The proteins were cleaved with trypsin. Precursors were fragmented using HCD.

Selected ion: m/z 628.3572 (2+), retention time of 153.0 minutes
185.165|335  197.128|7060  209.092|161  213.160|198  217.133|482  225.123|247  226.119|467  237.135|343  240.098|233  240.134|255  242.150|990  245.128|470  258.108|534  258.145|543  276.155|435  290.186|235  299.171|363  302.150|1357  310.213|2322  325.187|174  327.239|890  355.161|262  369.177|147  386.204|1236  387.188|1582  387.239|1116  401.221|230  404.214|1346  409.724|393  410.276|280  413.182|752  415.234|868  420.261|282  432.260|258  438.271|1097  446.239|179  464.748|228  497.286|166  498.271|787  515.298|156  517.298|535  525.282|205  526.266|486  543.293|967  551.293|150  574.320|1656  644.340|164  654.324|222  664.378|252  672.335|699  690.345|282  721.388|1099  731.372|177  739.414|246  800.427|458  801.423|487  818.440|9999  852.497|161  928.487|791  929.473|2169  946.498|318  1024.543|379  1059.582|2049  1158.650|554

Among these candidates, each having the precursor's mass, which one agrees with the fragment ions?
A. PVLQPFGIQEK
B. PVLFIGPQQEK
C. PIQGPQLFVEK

A
Count the b and y ions that match: 15 for A, 8 for B and 2 for C.

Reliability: 0.99
Peak assignments: y7 (818.440) | b2 (197.128) | b3 (310.213) | y8-NH3 (929.473) | y9 (1059.582) | y5 (574.320) | y3-NH3 (387.188) | int PFG (302.150) | y3 (404.214) | y3-H2O (386.204) | y6 (721.388) | b4 (438.271) | int LQ (242.150) | int PFGIQ (543.293) | int PFGI (415.234) | y8-H2O (928.487) | int PFGIQE (672.335) | y10 (1158.650) | y2-H2O (258.145) | y4 (517.298) | int QE (258.108) | int PF-CO (217.133) | int PF (245.128) | int QP (226.119) | y7-H2O (800.427) | y2 (276.155) | y7²⁺ (409.724) | int GIQ (299.171) | int VL-CO (185.165) | y8 (946.498) | b4-H2O (420.261) | a4 (410.276) | b6-H2O (664.378) | b7 (739.414) | int QE-H2O (240.098) | y8-H2O²⁺ (464.748) | int VL (213.160) | int FGIQ (446.239) | b8 (852.497)